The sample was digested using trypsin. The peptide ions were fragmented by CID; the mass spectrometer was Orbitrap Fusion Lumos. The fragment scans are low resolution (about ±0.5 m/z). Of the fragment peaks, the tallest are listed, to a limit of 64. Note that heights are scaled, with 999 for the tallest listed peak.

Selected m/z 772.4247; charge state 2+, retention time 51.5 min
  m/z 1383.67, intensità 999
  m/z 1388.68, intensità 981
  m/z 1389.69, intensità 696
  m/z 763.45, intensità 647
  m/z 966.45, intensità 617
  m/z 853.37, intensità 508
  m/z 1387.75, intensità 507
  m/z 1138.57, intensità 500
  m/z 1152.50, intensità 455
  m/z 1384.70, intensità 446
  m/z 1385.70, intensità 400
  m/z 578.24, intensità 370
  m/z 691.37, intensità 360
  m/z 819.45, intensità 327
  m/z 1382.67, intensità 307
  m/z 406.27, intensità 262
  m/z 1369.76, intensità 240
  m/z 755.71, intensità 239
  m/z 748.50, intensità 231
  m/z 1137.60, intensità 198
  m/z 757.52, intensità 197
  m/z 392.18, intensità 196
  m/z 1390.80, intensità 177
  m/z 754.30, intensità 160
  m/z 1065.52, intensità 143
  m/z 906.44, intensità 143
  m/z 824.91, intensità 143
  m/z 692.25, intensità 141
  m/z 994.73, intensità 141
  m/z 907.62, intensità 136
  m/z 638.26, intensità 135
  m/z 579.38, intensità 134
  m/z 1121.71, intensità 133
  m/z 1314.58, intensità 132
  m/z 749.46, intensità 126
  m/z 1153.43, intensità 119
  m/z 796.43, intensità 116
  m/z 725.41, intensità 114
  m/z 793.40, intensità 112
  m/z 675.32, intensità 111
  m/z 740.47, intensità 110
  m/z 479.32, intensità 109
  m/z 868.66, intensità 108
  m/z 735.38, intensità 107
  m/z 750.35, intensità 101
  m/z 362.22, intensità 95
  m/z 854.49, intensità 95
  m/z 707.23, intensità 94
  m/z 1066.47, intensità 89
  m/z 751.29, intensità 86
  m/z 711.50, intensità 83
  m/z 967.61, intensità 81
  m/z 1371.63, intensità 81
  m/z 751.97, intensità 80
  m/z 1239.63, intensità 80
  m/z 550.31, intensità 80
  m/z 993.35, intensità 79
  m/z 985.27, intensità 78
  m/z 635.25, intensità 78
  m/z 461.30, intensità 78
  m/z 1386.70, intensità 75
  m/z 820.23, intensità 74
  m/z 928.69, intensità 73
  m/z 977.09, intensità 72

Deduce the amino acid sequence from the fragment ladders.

The precursor m/z of 772.4247 at charge 2+ translates to a neutral mass of 1542.835 Da.

y series, C-terminal end first, starting from the mass of water plus a proton (19.018):
y 638.26: +619.24 = a gap, not read here
y 725.41: +87.15 = S
y 796.43: +71.02 = A
y 853.37: +56.94 = G
y 966.45: +113.08 = L/I
y 1065.52: +99.07 = V
y 1152.50: +86.98 = S
Subtract the last y ion from the whole peptide (MH+): 391.34 = S with the terminal +304.21

b ions: N-terminus first, starting mass one proton (1.007):
b1 392.18: +391.17 = S with the terminal +304.21
b2 479.32: +87.14 = S
b3 578.24: +98.92 = V
b4 691.37: +113.13 = L/I
b5 748.50: +57.13 = G
b6 819.45: +70.95 = A
b7 906.44: +86.99 = S
b8 993.35: +86.91 = S
b9 1121.71: +128.36 = Q
b11 1369.76: +248.05 = perhaps C(+45.99) + V, or F + T, or M(+15.99) + T (order unknown)
Going from the last b ion to the whole peptide (MH+ minus water): 156.07 = R

Putting the steps together: [+304.2071]-SSVLGASSQ[gap 248.05]R. This is not a full sequence. Mass does not tell L from I, so L stands for either.

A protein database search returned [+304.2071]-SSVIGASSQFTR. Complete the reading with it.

Gap 248.05 -> FT (248.116)
Total: 1542.833 Da calculated, 1542.835 Da from the precursor.

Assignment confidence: 0.99
Identified fragments:
638.26,y5
725.41,y6
796.43,y7
853.37,y8
966.45,y9
1065.52,y10
1152.50,y11
392.18,b1
479.32,b2
578.24,b3
691.37,b4
748.50,b5
819.45,b6
906.44,b7
993.35,b8
1121.71,b9
1369.76,b11
461.30,b2-H2O
550.31,a3
763.45,precursor-H2O²⁺
579.38,b3 13C
692.25,b4 13C
749.46,b5 13C
854.49,y8 13C
967.61,y9 13C
1066.47,y10 13C
1153.43,y11 13C